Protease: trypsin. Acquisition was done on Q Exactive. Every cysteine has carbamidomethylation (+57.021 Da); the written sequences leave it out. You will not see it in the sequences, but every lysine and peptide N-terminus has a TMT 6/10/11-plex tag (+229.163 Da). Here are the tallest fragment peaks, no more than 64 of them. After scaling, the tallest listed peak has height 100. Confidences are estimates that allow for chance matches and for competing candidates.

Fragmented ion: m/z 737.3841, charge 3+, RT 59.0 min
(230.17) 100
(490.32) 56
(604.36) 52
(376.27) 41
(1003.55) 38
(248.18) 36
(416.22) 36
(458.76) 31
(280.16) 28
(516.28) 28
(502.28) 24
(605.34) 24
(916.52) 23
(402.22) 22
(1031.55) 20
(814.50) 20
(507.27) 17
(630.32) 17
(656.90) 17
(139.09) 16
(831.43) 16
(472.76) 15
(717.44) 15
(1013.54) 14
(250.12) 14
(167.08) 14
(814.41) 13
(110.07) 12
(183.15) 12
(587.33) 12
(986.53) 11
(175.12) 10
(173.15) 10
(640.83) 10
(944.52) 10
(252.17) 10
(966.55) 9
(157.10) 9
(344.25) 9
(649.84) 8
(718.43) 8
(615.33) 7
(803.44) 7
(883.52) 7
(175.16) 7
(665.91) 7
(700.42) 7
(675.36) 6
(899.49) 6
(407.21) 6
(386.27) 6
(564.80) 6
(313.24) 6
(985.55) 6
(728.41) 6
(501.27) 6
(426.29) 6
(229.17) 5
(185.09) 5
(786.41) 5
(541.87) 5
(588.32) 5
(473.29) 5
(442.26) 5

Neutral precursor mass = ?
2209.130 Da, where the mass equals 3 times (m/z − 1.00728).

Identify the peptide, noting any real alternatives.
RTCPSLSPTS(ph)PLNNK
Estimated confidence: almost certain, 98%

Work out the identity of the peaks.
internal-PS-CO = 157.10 | internal-PS-H2O = 167.08 | internal-PS = 185.09 | cleaved tag = 230.17 | y1 = 376.27 | b1 = 386.27 | b5-H2O++ = 407.21 | b5++ = 416.22 | y6-H3PO4++ = 442.26 | b6++ = 472.76 | y2-NH3 = 473.29 | y2 = 490.32 | b7-H2O++ = 507.27 | b7++ = 516.28 | b8++ = 564.80 | y3-NH3 = 587.33 | y3 = 604.36 | b9++ = 615.33 | b3-NH3 = 630.32 | b10-H3PO4++ = 649.84 | y4-NH3 = 700.42 | y4 = 717.44 | a5 = 803.44 | b5-NH3 = 814.41 | y5 = 814.50 | b5 = 831.43 | y6-H3PO4 = 883.52 | a6 = 916.52 | b6 = 944.52 | a7 = 1003.55 | b7-H2O = 1013.54 | b7 = 1031.55

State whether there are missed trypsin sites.
1 missed, following R1.

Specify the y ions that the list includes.
y1, y2, y3, y4 and y5.